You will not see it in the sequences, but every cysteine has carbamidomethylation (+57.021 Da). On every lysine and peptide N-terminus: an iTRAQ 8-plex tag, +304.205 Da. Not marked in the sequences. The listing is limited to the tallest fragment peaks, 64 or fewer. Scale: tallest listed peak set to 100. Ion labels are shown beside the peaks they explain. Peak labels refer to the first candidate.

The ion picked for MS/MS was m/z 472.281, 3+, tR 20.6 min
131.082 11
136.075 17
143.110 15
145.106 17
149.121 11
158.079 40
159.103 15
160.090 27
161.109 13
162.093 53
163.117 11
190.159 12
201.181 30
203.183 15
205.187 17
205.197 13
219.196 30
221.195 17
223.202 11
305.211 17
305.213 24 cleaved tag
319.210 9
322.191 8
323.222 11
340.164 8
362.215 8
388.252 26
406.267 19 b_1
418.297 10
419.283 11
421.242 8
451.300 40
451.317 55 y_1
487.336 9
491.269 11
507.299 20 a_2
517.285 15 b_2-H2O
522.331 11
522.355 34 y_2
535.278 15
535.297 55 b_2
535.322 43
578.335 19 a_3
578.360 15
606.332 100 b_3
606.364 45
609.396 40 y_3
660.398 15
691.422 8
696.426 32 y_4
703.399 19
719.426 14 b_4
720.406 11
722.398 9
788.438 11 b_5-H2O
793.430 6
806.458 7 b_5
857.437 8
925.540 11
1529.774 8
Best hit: TEALSSAK
Confidence: 99%
Formula: C47[13C]14H107N15[15N]2O20
Explained intensity: 36%
Bond coverage: 7 of 7
Taxon: Felis catus
Stretches of unproven order: none

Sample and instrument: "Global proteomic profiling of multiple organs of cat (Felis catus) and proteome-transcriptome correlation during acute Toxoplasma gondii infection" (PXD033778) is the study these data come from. The specimen is from Felis catus. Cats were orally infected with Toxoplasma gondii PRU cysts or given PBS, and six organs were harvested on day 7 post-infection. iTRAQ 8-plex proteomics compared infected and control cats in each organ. Recorded for this sample: time: 7 days post-infection. Proteins were subjected to digestion with trypsin. Recorded on TripleTOF 5600.